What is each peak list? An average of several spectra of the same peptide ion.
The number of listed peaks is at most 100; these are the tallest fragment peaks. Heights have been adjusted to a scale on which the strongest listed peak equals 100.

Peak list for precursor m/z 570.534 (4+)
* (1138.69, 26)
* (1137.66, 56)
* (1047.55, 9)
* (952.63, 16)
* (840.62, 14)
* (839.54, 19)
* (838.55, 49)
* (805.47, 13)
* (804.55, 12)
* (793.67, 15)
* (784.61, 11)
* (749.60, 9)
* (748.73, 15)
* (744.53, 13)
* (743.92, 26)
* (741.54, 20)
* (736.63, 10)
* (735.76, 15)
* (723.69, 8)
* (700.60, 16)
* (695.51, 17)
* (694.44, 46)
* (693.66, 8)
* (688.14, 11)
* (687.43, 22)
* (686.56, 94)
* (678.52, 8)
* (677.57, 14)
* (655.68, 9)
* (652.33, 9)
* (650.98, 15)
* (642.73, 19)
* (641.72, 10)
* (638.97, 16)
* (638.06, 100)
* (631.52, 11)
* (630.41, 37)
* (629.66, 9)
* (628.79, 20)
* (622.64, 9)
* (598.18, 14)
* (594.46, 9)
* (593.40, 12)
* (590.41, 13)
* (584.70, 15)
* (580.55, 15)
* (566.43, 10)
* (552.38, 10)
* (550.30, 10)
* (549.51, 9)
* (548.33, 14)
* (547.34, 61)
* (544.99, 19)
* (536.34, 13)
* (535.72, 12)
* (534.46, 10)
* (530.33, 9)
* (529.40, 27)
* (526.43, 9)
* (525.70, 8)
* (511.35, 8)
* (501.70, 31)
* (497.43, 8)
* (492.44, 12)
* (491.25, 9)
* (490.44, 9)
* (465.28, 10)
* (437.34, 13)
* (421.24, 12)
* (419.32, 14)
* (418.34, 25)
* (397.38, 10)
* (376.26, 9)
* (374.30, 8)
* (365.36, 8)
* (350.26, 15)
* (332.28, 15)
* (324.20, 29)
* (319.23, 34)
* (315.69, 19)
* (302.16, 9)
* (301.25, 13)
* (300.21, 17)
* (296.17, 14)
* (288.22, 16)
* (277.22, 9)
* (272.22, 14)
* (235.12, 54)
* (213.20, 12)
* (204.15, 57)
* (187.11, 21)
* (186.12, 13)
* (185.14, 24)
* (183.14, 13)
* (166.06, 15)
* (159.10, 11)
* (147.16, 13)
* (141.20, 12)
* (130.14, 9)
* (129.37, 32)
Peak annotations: 147.16: y1, 159.10: immonium W, 185.14: a2, 204.15: y2, 213.20: b2, 319.23: y3, 350.26: b3, 418.34: y4, 536.34: b4, 547.34: y5, 548.33: y5 M+1, 650.98: b11++, 686.56: b12++, 694.44: y6, 695.51: y6 M+1, 743.92: b13++, 793.67: b14++
Candidate: DPHWLPRPLTSADVM(ox)EVDGK - 0.99
Matched intensity: 27%

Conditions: Origin (species): Zea mays. Ion dissociation was performed by HCD. Fragment masses are of low resolution, good to about 0.5 m/z.